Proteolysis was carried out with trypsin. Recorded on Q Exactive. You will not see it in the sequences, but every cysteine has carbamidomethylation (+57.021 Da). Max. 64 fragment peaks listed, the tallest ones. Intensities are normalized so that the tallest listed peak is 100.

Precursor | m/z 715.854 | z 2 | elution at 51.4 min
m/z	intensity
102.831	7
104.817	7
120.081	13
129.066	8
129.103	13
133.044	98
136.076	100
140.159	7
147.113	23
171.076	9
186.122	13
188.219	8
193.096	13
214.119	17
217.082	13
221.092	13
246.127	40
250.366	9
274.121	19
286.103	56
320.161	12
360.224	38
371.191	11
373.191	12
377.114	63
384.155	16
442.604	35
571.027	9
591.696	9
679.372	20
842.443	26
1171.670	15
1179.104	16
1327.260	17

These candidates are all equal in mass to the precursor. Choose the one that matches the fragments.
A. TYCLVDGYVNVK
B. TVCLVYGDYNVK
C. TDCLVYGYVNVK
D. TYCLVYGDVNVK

Answer: C, TDCLVYGYVNVK.

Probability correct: 99%
Explained peaks: {"136.08": "imm(Y)", "133.04": "imm(C(cam))", "377.11": "b3+", "360.22": "y3+", "842.44": "y7+", "147.11": "y1+", "679.37": "y6+", "384.16": "internal YGY", "129.10": "y1-H2O+", "217.08": "b2+", "373.19": "internal CLV", "320.16": "internal VYG"}